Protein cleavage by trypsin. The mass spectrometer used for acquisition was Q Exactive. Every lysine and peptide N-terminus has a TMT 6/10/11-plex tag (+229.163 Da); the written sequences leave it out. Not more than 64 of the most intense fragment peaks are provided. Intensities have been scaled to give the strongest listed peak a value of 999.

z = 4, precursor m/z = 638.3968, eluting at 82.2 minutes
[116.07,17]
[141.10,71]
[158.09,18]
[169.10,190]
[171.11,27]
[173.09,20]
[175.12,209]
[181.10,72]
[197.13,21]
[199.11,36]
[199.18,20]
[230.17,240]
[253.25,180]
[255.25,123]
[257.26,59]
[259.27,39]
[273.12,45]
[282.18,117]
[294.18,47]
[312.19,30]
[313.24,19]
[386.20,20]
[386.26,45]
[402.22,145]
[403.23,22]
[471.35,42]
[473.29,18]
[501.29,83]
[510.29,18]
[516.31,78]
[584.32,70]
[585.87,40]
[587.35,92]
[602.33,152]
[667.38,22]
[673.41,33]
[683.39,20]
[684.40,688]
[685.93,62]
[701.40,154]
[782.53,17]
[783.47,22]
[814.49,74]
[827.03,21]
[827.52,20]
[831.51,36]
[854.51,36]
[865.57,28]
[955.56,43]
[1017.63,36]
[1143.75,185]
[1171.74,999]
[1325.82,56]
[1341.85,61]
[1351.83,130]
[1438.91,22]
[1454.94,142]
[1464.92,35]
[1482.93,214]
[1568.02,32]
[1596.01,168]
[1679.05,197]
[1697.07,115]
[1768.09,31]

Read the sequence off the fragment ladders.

From precursor m/z 638.3968 and charge 4+, the neutral mass comes to 2549.558 Da.

Reading the y ions from the C-terminus, with water plus a proton (19.018) as the start:
y1 175.12: +156.10 = R
y3 403.23: +228.11 = a gap that fits D + L/I, or E + V, or M + P (order open)
y4 516.31: +113.08 = L/I
y5 587.35: +71.04 = A
y6 684.40: +97.05 = P
y7 783.47: +99.07 = V
y8 854.51: +71.04 = A
y9 955.56: +101.05 = T
Subtracting the last y ion from MH+: 1595.01 = a stretch that the mass alone does not identify

b ions in order from the N-terminus, measured from a proton (1.007):
b2 402.22: +401.21 = a gap that fits D + G, after taking off the terminal +229.16 (order open)
b3 501.29: +99.07 = V
b4 602.33: +101.04 = T
b5 701.40: +99.07 = V
b6 814.49: +113.09 = L/I
b7 1171.74: +357.25 = K(+229.16)
b? 1482.93: +311.19 = a stretch that the mass alone does not identify
b? 1596.01: +113.08 = L/I
b? 1697.07: +101.06 = T
b? 1768.09: +71.02 = A

So far the sequence reads [401.21 Da]VTVLK[311.19 Da]LTAVPAL[228.11 Da]R, with masses in place of the unread parts. L = Leu or Ile.

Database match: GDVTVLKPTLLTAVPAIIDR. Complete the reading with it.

401.21 = [+229.1629]-GD (calculated 401.211)
311.19 = PTL (calculated 311.185)
228.11 = ID (calculated 228.111)
The peptide's calculated mass is 2549.556 Da.

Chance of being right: 99%
Peak annotations: 175.12 (y1) | 403.23 (y3) | 516.31 (y4) | 587.35 (y5) | 294.18 (y5++) | 684.40 (y6) | 783.47 (y7) | 854.51 (y8) | 955.56 (y9) | 402.22 (b2) | 501.29 (b3) | 602.33 (b4) | 701.40 (b5) | 814.49 (b6) | 1171.74 (b7) | 1482.93 (b10) | 1596.01 (b11) | 1697.07 (b12) | 1768.09 (b13) | 158.09 (y1-NH3) | 273.12 (y2-NH3) | 386.20 (y3-NH3) | 667.38 (y6-NH3) | 584.32 (b4-H2O) | 683.39 (b5-H2O) | 1351.83 (b9-H2O) | 1464.92 (b10-H2O) | 1679.05 (b12-H2O) | 473.29 (a3) | 673.41 (a5) | 1143.75 (a7) | 1454.94 (a10) | 1568.02 (a11) | 141.10 (int. PA-CO) | 169.10 (int. PA) | 171.11 (int. AV) | 173.09 (int. TA) | 181.10 (int. PT-H2O) | 197.13 (int. VP) | 199.11 (int. PT) | 282.18 (int. PAI) | 312.19 (int. PTL) | 471.35 (int. LK) | 510.29 (int. PAIID) | 230.17 (tag ion)